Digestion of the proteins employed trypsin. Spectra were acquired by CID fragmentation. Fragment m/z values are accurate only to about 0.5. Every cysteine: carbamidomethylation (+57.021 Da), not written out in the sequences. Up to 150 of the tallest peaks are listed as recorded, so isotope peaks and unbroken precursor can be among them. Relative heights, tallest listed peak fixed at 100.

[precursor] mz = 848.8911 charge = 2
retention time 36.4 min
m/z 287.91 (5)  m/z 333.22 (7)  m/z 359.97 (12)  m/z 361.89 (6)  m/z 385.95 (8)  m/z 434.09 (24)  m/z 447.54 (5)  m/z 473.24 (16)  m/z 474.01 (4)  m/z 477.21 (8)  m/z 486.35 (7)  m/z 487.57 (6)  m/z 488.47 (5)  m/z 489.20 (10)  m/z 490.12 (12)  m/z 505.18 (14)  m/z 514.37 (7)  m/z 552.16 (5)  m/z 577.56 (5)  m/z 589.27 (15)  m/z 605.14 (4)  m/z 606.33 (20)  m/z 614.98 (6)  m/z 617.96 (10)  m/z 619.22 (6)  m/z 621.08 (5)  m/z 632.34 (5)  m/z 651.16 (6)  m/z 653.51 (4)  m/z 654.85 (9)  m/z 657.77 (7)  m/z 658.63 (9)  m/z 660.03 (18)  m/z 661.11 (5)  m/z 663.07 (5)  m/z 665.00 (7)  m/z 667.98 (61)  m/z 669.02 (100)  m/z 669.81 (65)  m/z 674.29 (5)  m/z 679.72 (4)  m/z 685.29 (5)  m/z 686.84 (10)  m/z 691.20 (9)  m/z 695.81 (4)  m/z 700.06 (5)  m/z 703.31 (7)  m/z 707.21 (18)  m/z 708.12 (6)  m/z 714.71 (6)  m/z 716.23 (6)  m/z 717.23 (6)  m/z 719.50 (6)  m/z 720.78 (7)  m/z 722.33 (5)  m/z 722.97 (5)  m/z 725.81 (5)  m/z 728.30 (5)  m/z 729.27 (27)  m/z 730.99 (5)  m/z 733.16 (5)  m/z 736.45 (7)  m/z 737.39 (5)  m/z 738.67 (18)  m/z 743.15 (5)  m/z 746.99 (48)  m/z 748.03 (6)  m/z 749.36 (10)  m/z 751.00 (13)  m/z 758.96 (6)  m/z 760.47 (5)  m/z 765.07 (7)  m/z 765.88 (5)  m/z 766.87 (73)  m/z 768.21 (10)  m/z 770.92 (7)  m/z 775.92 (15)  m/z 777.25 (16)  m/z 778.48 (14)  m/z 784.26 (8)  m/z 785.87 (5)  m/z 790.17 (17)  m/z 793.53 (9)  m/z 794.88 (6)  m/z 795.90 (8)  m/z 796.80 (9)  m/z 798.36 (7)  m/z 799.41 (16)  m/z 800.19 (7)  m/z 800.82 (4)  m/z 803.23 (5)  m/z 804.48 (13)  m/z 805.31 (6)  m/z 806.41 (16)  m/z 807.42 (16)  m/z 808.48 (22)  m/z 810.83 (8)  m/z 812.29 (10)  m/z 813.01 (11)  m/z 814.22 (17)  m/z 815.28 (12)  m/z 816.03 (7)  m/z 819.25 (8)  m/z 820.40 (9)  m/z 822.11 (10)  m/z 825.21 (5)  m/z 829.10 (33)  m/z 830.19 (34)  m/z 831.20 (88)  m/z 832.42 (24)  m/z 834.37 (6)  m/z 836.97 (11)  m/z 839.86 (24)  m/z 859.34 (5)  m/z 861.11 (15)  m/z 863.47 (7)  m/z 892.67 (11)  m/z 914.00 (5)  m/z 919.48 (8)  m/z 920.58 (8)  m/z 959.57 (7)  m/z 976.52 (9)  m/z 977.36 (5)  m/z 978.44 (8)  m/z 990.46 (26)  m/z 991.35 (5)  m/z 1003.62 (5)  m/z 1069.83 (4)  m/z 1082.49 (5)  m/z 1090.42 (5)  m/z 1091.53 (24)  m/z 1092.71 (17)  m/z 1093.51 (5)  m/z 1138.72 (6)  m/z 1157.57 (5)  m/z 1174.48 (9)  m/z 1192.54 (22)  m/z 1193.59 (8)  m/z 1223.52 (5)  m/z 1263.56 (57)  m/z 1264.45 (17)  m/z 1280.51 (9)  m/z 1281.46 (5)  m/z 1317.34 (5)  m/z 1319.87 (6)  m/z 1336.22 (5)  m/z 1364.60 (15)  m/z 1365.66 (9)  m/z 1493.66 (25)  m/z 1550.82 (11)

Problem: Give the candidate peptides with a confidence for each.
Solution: RIFGDQDSATTATEGQ
Estimated probability: 99%

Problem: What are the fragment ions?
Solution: 333.22 is y3; 434.09 is y4; 505.18 is y5; 589.27 is b5; 606.33 is y6; 707.21 is y7; 708.12 is y7 isotope; 766.87 is b15-H2O++; 804.48 is a7; 832.42 is b7; 839.86 is precursor-H2O++; 919.48 is b8; 990.46 is b9; 991.35 is b9 isotope; 1090.42 is y11-H2O; 1091.53 is b10; 1092.71 is b10 isotope; 1174.48 is b11-H2O; 1192.54 is b11; 1193.59 is b11 isotope; 1223.52 is y12; 1263.56 is b12; 1264.45 is b12 isotope; 1280.51 is y13; 1281.46 is y13 isotope; 1364.60 is b13; 1365.66 is b13 isotope; 1493.66 is b14; 1550.82 is b15

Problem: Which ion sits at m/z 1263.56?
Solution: The annotation at m/z 1263.56 is b12, which stands for the first 12 residues (RIFGDQDSATTA), charge 1+.

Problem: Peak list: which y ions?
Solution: y3, y4, y5, y6, y7, y12 and y13.

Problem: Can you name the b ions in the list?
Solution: b5, b7, b8, b9, b10, b11, b12, b13, b14 and b15.

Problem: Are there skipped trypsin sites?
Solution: Yes; the enzyme missed 1, after R1.